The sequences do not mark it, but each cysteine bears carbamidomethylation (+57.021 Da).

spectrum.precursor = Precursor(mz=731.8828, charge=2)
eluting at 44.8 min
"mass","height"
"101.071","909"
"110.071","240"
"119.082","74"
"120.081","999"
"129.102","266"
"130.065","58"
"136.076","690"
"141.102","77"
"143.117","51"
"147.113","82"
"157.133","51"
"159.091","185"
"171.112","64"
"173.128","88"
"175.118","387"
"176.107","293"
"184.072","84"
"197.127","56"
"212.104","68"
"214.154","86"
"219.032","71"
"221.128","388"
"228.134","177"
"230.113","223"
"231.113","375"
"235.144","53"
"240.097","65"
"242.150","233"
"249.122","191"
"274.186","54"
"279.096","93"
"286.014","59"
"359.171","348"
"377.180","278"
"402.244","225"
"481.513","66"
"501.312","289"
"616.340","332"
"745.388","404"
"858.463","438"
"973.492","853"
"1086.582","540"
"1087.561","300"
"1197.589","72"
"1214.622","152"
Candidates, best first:
* FTQLDLEDVQVR	almost certain, 99%
Modifications: none | Molecular formula: C64H103N17O22 | Theoretical neutral mass: 1461.7464 Da | Mass error: +3.2 ppm | Matched intensity: 68% | Species: Homo sapiens | Residues the ladder does not order: F1-T2, L6-E7
Matched peaks: 101.071: imm Q, 120.081: imm F, 175.118: y1, 212.104: internal-TQ-H2O, 214.154: internal-QL-CO, 221.128: a2, 228.134: internal-VQ, 230.113: internal-TQ, 231.113: b2-H2O, 242.150: internal-QL, 249.122: b2, 274.186: y2, 359.171: b3-H2O, 377.180: b3, 402.244: y3, 501.312: y4, 616.340: y5, 858.463: y7, 973.492: y8, 1086.582: y9, 1214.622: y10

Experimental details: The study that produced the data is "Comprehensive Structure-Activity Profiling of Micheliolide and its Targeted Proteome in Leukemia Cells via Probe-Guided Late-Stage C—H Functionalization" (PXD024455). Sample source (organism): Homo sapiens. Experimental condition: strain: M9-ENL1; material: cell lysate; extract: neutravidin pull-down with biotinylated micheliolide probe. Proteins were proteolysed with trypsin. Instrument: Q Exactive Plus, HCD.